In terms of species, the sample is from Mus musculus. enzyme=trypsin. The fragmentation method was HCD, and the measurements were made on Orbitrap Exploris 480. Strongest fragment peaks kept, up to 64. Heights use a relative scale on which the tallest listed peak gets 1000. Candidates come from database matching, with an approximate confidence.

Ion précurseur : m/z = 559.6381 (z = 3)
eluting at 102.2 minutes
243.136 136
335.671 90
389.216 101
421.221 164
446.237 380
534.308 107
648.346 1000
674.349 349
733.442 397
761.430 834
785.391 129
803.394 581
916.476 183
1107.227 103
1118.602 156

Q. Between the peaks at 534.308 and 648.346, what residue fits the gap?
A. The spacing of 114.038 matches asparagine (N), whose residue mass is 114.043.

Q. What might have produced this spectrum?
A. RYTLNILEDIGGGQK
Match confidence: very strong, 99%
Lower-ranked matches: none found

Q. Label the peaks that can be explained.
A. 243.14 -> internal-LE, 389.22 -> y4, 421.22 -> b3, 446.24 -> y5, 534.31 -> b4, 648.35 -> b5, 674.35 -> y7, 733.44 -> a6, 761.43 -> b6, 803.39 -> y8, 916.48 -> y9

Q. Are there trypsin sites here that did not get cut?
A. 1 missed, following R1.

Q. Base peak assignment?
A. mz=648.346; ion=b5; description=the first 5 residues (RYTLN), charge 1+

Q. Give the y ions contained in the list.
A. y4, y5, y7, y8 and y9.

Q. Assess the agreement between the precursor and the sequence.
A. The calculated value is m/z 559.6371, and the resulting error is +1.9 ppm.